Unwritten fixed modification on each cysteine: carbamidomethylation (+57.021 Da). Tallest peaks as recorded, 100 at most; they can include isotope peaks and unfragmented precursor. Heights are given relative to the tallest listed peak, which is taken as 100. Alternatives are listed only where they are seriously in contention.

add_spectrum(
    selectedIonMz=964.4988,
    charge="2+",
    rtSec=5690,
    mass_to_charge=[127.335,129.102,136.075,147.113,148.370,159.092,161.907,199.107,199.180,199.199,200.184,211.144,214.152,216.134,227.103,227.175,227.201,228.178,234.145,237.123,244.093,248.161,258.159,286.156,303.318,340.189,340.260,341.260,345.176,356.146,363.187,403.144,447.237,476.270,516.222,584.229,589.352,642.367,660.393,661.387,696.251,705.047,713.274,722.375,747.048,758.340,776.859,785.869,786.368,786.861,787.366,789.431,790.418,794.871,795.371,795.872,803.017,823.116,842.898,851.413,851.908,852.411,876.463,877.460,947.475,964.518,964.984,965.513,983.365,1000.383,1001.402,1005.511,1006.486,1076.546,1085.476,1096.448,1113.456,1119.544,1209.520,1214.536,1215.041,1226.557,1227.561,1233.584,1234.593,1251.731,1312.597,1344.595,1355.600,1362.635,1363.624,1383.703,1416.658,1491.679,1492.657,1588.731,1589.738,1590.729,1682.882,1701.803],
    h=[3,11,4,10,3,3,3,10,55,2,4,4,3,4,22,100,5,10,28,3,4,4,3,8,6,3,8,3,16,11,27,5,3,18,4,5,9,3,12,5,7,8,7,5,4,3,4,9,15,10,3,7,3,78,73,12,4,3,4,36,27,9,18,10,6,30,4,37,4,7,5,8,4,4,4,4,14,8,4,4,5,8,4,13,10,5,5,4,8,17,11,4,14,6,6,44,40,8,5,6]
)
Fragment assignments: 147.113 [y1 +K] | 234.145 [y2 +S] | 363.187 [y3 +E] | 476.270 [y4 +I] | 589.352 [y5 +L] | 660.393 [y6 +A] | 789.431 [y7 +E] | 876.463 [y8 +S] | 1005.511 [y9 +E] | 1119.544 [y10 +N] | 1233.584 [y11 +N] | 1362.635 [y12 +E] | 1491.679 [y13 +E] | 1588.731 [y14 +P] | 794.871 [y14++] | 1701.803 [y15 +L] | 851.413 [y15++] | 227.175 [b2 +LI] | 340.260 [b3 +L] | 129.102 [y1-H2O] | 216.134 [y2-H2O] | 345.176 [y3-H2O] | 785.869 [y14-H2O++] | 786.368 [y14-NH3++] | 842.898 [y15-NH3++] | 199.180 [a2] | 199.107 [internal PE-CO] | 211.144 [internal LP] | 227.103 [internal PE] | 244.093 [internal EN] | 340.189 [internal LPE] | 356.146 [internal PEE] | 584.229 [internal PEENN] | 713.274 [internal PEENNE] | 200.184 [a2 M+1] | 228.178 [b2 M+1] | 341.260 [b3 M+1] | 795.371 [y14++ M+1] | 795.872 [y14++ M+2] | 851.908 [y15++ M+1] | 852.411 [y15++ M+2] | 877.460 [y8 M+1] | 1234.593 [y11 M+1] | 1589.738 [y14 M+1] | 1590.729 [y14 M+2]
Suggested sequence: LILPEENNESEALIESK
P(correct): 99%
Modifications: none
Explained intensity: 72%
Bonds covered: 15 of 16
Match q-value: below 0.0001
Neutral mass: 1926.983 Da
Residues the ladder does not order: none

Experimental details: Cleaved with trypsin. Method used for fragmentation: HCD.